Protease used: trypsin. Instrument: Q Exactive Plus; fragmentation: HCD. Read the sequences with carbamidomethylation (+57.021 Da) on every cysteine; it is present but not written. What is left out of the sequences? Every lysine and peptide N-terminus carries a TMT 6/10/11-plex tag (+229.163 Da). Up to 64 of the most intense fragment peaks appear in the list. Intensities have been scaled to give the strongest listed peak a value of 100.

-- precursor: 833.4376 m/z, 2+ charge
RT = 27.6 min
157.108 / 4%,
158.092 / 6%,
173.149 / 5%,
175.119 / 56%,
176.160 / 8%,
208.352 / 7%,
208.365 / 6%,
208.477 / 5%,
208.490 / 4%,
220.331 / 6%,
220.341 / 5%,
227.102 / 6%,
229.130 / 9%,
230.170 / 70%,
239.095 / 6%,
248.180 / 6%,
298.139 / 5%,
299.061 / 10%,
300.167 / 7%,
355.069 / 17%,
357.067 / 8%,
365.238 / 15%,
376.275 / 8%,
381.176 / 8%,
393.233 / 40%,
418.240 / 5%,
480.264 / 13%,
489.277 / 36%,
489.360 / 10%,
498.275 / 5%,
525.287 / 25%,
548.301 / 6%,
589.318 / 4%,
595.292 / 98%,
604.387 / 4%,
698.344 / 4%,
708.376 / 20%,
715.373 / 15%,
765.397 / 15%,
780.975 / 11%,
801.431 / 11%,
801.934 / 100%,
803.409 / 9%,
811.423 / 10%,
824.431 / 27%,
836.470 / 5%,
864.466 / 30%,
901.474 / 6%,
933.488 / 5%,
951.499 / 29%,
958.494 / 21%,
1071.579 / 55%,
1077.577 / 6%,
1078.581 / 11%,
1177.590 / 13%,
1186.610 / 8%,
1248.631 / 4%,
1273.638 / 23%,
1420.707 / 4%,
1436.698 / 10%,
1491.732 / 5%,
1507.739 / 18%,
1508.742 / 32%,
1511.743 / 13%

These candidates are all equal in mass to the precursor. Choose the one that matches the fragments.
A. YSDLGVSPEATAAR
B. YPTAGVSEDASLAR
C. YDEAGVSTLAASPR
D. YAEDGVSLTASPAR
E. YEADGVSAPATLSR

YSDLGVSPEATAAR, option A. Matches (b and y ions) = 19 for A, 5 for B, 4 for C, 5 for D and 4 for E.

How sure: near certain, 99%
Ion assignments: 175.119 [y_1]; 418.240 [y_4]; 489.277 [y_5]; 715.373 [y_7]; 901.474 [y_9]; 958.494 [y_10]; 1071.579 [y_11]; 1186.610 [y_12]; 1273.638 [y_13]; 393.233 [b_1]; 480.264 [b_2]; 595.292 [b_3]; 708.376 [b_4]; 765.397 [b_5]; 864.466 [b_6]; 951.499 [b_7]; 1177.590 [b_9]; 1248.631 [b_10]; 1420.707 [b_12]; 157.108 [y_1-H2O]; 158.092 [y_1-NH3]; 229.130 [y_2-NH3]; 300.167 [y_3-NH3]; 698.344 [y_7-NH3]; 933.488 [b_7-H2O]; 365.238 [a_1]; 836.470 [a_6]; 824.431 [precursor-H2O^2]; 227.102 [PE internal]; 298.139 [PEA internal]; 230.170 [tag ion]